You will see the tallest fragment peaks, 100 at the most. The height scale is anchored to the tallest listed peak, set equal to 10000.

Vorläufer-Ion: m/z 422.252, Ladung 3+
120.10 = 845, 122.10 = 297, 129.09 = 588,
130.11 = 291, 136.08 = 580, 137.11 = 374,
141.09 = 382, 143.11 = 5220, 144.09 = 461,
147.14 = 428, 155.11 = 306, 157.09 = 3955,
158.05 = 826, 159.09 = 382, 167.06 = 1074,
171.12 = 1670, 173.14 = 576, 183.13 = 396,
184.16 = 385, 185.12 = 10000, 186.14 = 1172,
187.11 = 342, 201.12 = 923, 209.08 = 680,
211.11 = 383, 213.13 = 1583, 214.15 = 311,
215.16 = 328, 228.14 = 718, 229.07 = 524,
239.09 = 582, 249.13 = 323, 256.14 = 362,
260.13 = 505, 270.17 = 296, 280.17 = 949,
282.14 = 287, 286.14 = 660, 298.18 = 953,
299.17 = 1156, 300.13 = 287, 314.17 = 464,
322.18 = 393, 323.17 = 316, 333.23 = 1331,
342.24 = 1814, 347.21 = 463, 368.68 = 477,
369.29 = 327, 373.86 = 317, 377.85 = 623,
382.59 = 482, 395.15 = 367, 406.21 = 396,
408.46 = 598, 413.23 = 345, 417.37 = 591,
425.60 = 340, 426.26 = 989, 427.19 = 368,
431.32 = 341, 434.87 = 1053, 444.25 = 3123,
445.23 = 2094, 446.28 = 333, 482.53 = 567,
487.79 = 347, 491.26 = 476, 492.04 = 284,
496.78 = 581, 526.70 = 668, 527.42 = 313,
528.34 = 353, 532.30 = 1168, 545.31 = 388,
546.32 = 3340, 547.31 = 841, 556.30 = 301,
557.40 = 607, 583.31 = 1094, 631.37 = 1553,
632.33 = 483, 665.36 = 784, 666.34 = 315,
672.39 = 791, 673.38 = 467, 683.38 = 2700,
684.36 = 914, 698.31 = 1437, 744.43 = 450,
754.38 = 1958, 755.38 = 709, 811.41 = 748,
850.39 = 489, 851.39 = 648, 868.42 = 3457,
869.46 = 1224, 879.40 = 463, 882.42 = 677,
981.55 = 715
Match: IVALNAHTFLR(+10)
Probability correct: 0.99
Modifications: a heavy SILAC label on R11 | Formula: C52[13C]6H95N13[15N]4O14 | Intensity explained: 43% | Order not shown by the fragments: I1-V2
Annotated peaks:
| m/z | ion |
|---|---|
| 185.12 | y1 |
| 298.18 | y2 |
| 445.23 | y3 |
| 546.32 | y4 |
| 683.38 | y5 |
| 342.24 | y5 2+ |
| 754.38 | y6 |
| 868.42 | y7 |
| 434.87 | y7 2+ |
| 981.55 | y8 |
| 491.26 | y8 2+ |
| 213.13 | b2 |
| 167.06 | y1-H2O |
| 280.17 | y2-H2O |
| 333.23 | y5-H2O 2+ |
| 532.30 | b10-NH3 2+ or b10-H2O 2+ |
| 120.10 | Imm-F |
| 446.28 | y3 iso1 |
| 547.31 | y4 iso1 |
| 684.36 | y5 iso1 |
| 755.38 | y6 iso1 |
| 869.46 | y7 iso1 |

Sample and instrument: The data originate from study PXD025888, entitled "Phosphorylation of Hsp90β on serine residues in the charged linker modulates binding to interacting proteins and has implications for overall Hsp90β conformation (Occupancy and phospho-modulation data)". organism=Homo sapiens. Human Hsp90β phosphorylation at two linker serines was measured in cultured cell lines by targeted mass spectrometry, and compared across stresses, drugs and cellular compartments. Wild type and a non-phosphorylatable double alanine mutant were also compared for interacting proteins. Recorded on Orbitrap Fusion. Fragment tolerance: 0.5 m/z.